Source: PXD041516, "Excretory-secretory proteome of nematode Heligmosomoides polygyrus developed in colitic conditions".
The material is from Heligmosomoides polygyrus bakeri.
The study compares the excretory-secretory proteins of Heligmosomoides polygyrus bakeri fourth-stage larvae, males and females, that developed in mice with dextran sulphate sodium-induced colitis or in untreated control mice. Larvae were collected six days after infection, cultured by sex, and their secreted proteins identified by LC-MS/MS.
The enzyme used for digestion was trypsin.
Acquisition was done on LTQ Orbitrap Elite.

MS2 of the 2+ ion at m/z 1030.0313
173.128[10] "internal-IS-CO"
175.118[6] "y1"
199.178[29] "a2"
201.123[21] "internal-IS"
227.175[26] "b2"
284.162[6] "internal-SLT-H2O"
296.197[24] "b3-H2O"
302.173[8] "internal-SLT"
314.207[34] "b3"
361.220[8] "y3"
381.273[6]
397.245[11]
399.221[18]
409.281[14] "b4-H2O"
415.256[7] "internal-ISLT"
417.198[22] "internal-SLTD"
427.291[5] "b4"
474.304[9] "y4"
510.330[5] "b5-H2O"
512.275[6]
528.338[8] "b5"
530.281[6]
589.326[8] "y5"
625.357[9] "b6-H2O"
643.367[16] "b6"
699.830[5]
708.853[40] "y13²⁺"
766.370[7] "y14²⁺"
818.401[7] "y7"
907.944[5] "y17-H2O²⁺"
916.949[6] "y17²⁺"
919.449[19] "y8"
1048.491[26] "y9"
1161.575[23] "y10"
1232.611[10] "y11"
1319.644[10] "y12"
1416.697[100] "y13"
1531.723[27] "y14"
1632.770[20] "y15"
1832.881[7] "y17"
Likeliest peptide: LISLTDPSALETNDDLSVR
P(correct): 99%
PTMs: none; Molecular formula: C87H147N23O34; Calculated mass: 2058.0481 Da; Explained intensity: 92%; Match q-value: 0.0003; Observed mass: 2058.048 Da